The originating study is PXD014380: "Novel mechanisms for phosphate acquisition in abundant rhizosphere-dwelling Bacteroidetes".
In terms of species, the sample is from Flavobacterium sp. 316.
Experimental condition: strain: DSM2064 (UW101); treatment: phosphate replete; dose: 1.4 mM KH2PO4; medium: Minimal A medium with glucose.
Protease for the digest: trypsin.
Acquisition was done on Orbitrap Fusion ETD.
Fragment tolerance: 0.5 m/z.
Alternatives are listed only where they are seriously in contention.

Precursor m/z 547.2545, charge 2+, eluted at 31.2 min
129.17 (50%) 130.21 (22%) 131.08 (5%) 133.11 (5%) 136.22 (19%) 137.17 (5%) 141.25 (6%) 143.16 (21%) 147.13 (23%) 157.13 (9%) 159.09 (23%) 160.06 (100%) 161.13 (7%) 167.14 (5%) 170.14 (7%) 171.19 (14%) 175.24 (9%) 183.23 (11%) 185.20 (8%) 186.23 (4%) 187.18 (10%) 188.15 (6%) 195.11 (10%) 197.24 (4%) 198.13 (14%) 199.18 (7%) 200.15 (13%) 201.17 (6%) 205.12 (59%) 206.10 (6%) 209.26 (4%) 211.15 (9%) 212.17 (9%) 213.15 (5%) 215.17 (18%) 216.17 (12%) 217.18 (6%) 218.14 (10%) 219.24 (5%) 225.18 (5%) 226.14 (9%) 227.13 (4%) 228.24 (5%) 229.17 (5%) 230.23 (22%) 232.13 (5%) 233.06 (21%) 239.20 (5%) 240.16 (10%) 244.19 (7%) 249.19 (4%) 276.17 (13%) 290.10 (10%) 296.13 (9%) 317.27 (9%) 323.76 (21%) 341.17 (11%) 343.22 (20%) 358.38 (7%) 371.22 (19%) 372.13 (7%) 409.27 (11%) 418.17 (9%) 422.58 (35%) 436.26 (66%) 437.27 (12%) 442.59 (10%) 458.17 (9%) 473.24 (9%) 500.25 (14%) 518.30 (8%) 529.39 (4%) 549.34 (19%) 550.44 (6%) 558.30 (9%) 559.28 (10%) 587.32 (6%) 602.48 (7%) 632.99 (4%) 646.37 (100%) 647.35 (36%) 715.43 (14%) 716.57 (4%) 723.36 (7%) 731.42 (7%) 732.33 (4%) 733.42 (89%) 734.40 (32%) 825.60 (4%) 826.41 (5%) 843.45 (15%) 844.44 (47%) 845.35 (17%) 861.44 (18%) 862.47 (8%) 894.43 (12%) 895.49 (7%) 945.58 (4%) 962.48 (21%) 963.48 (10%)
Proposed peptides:
- MTQSPLC[Carbamidomethyl]EK (prob. 0.99)
Monoisotopic mass: 1092.4944 Da | Error: +0.1 ppm
Annotation: {"y5": 646.37, "y6": 733.42, "y3": 436.26, "a2": 205.12, "y1-H2O": 129.17, "y7-NH3": 844.44, "y5+i": 647.35, "y6+i": 734.40, "y1": 147.13, "y5^2": 323.76, "b2": 233.06, "y8": 962.48, "b3-H2O": 343.22, "y4": 549.34, "y7": 861.44, "b2-H2O": 215.17, "y7-NH3+i": 845.35, "y7-H2O": 843.45, "y6-H2O": 715.43, "y2": 276.17, "y3+i": 437.27, "y8+i": 963.48, "y3-H2O": 418.17, "y7+i": 862.47, "y4+i": 550.44, "y6-H2O+i": 716.57}